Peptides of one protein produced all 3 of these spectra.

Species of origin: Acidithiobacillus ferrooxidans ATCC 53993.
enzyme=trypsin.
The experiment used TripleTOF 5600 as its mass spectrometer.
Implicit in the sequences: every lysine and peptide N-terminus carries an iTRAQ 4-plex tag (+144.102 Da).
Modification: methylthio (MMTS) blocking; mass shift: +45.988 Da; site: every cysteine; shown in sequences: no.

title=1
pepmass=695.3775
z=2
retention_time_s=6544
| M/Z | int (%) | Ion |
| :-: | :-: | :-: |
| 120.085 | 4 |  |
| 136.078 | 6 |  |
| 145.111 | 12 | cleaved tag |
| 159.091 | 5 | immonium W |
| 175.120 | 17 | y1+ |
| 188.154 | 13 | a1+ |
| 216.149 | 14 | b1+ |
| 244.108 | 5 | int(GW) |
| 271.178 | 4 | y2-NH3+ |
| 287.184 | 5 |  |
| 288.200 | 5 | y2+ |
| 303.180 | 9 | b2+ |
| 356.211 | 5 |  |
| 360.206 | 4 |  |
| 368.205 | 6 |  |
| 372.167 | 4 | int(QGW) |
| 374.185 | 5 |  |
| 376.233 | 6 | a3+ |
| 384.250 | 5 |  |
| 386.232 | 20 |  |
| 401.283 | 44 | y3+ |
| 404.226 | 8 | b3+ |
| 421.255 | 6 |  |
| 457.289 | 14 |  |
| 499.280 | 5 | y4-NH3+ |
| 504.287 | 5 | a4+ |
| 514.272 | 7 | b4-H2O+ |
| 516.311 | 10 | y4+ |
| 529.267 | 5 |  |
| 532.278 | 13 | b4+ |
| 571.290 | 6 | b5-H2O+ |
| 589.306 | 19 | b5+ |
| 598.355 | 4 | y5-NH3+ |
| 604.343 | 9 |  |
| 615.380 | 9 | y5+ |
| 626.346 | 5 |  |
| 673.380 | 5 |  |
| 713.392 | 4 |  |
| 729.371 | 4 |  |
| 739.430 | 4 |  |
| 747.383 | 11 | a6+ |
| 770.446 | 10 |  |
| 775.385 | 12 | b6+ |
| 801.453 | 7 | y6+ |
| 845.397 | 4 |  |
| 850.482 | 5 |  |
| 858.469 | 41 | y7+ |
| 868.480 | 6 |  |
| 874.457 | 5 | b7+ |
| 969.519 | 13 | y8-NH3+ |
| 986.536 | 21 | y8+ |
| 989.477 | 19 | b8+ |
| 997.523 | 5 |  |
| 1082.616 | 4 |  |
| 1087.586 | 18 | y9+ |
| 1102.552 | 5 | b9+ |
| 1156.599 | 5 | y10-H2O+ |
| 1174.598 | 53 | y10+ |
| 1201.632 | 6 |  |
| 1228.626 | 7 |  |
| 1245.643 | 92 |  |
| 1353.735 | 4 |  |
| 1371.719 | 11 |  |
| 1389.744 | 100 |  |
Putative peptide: ASTQGWVDLLR
Confidence in the match: 99%

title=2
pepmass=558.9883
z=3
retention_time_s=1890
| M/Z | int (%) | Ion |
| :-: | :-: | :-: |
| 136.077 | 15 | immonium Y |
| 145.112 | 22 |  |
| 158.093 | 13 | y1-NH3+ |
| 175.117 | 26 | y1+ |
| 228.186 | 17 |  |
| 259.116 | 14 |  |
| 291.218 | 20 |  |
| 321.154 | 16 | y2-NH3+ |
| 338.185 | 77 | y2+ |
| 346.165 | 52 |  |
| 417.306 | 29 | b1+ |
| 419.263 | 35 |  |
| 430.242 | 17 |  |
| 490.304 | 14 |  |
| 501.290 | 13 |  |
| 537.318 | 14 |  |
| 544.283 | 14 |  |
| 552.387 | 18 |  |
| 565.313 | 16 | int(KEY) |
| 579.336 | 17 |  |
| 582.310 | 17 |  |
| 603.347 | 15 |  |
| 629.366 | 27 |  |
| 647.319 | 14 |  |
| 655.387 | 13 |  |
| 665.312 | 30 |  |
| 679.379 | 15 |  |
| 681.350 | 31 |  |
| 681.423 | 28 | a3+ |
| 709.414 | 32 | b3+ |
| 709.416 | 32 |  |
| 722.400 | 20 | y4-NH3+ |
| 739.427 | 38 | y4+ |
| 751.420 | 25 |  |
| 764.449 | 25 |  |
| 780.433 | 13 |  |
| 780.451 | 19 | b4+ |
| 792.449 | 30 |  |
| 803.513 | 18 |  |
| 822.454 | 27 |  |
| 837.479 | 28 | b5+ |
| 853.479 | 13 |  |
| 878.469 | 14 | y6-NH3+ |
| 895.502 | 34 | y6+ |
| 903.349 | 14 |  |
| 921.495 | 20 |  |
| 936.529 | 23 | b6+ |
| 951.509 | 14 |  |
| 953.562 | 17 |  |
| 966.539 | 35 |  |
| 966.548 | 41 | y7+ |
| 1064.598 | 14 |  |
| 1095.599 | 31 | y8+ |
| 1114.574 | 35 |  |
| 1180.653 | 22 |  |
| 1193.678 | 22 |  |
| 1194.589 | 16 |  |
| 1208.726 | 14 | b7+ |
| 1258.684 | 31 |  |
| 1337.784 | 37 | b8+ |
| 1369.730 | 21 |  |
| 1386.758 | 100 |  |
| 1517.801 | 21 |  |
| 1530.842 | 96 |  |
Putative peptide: KYEAGVKEYR
Confidence in the match: 99%

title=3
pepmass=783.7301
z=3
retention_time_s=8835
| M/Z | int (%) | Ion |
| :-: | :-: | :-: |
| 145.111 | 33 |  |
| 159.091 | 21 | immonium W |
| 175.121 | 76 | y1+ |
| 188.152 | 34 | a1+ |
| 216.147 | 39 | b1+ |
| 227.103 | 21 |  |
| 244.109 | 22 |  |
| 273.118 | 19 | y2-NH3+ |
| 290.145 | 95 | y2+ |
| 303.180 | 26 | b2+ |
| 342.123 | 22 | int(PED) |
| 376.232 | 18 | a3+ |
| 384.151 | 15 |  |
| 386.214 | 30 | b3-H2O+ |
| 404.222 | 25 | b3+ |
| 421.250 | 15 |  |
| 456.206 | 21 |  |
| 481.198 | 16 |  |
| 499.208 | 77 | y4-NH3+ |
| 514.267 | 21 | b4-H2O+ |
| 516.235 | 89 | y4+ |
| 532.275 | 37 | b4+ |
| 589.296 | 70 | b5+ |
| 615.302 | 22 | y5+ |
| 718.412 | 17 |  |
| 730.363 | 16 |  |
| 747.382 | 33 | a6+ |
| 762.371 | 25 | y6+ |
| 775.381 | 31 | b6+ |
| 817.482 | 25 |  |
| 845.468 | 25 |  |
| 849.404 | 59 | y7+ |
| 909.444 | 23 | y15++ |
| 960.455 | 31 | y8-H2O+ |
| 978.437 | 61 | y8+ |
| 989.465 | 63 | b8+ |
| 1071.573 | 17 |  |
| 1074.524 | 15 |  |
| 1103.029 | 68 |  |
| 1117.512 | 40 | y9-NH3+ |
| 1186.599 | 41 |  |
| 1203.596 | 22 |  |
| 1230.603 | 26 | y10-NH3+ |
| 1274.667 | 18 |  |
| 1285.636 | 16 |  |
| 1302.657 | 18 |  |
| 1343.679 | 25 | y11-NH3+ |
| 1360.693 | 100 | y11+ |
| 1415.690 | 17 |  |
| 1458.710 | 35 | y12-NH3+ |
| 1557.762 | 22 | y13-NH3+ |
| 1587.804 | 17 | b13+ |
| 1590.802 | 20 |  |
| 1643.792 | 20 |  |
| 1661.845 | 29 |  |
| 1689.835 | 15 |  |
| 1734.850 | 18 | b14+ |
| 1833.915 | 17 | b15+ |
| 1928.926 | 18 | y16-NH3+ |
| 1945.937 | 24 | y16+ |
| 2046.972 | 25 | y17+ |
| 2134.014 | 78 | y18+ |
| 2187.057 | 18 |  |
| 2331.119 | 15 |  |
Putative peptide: ASTQGWVDLLRESFVPEDR
Confidence in the match: 99%

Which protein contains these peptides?
Ribulose bisphosphate carboxylase large chain 1 (cbbL1, B7JB30).

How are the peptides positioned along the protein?
KYEAGVKEYR (5-14), ASTQGWVDLLR (333-343), ASTQGWVDLLRESFVPEDR (333-351).

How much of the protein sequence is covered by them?
29 of 473 amino acid residues (6%).